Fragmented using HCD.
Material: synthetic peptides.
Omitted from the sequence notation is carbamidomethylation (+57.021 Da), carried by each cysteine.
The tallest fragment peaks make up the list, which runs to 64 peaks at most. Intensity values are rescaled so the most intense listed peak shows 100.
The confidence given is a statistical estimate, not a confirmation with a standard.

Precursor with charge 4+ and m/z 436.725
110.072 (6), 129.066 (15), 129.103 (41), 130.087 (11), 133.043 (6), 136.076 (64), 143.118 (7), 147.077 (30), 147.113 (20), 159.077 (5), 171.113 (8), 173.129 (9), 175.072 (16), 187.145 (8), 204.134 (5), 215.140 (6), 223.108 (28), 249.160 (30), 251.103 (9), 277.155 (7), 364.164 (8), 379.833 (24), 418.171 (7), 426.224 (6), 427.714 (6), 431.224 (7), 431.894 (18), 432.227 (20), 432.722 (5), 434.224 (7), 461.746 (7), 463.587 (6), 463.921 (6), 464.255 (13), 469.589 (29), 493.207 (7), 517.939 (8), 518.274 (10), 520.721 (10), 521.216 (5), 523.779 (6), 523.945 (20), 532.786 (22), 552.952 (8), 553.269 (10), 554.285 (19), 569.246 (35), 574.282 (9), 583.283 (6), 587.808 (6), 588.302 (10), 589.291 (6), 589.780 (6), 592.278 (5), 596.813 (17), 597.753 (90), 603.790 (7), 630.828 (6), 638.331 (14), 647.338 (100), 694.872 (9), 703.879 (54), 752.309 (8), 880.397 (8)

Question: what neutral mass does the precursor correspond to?
1742.871 Da, the result of (m/z minus 1.00728) times 4.

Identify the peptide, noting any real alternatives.
SSYLTQHVRTHTGEK (confidence 0.99)

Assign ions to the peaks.
147.113 [y_1], 434.224 [y_4], 464.255 [y_8 2+], 532.786 [y_9 2+], 596.813 [y_10 2+], 647.338 [y_11 2+], 431.894 [y_11 3+], 703.879 [y_12 2+], 469.589 [y_12 3+], 523.945 [y_13 3+], 552.952 [y_14 3+], 175.072 [b_2], 129.103 [y_1-H2O], 130.087 [y_1-NH3], 553.269 [y_5-H2O], 523.779 [y_9-H2O 2+], 587.808 [y_10-H2O 2+], 588.302 [y_10-NH3 2+], 638.331 [y_11-H2O 2+], 694.872 [y_12-H2O 2+], 147.077 [a_2], 432.227 [parent-H2O 4+], 159.077 [int TG], 187.145 [int LT-CO], 215.140 [int LT], 223.108 [int SY-CO], 249.160 [int YL-CO], 251.103 [int SY], 277.155 [int YL], 110.072 [immonium H], 136.076 [immonium Y]

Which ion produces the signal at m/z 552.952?
The identity of the m/z 552.952 peak is y_14 3+: the last 14 residues (SYLTQHVRTHTGEK), charge 3+.

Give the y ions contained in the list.
y1, y4, y8, y9, y10, y11, y12, y13 and y14.

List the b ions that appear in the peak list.
b2.